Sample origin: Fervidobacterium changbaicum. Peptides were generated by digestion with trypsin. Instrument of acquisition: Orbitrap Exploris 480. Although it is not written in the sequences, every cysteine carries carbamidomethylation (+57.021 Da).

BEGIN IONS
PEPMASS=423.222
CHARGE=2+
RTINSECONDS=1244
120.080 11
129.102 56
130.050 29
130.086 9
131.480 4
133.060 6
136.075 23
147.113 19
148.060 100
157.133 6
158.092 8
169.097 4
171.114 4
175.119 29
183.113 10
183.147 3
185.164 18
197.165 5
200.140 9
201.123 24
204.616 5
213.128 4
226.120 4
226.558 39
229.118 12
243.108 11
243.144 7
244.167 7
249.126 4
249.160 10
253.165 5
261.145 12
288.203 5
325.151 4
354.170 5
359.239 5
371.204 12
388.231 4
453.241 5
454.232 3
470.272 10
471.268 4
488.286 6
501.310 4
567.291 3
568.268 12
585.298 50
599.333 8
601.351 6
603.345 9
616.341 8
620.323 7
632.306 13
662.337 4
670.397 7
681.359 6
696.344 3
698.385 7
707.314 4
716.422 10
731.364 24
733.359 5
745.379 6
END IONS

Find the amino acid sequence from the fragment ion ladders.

For the precursor at m/z 423.222 in charge state 2+, the neutral mass is 844.429 Da.

Beginning at a proton (1.007), read the b ions from the N-terminus:
b2 243.144: +242.137 = a gap consistent with E + L/I, or K + N
b3 371.204: +128.060 = Q
b4 470.272: +99.068 = V
b5 585.298: +115.026 = D
b6 698.385: +113.087 = L/I
Last b ion to MH+ minus water: 129.04 = E

Putting the steps together: [gap 242.137]QVDLE. This is not a full sequence. Mass does not tell L from I, so L stands for either.

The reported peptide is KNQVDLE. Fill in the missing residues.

The gap of 242.137 is KN, calculated 242.138.
The whole peptide comes to 844.429 Da, against 844.429 measured.

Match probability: 0.98
Fragment ions: 148.060 = y1, 585.298 = b5, 130.050 = y1-18, 261.145 = y2, 371.204 = b3, 568.268 = b5-17, 470.272 = b4, 698.385 = b6, 243.144 = b2, 681.359 = b6-17, 453.241 = b4-17, 226.120 = b2-17, 567.291 = b5-18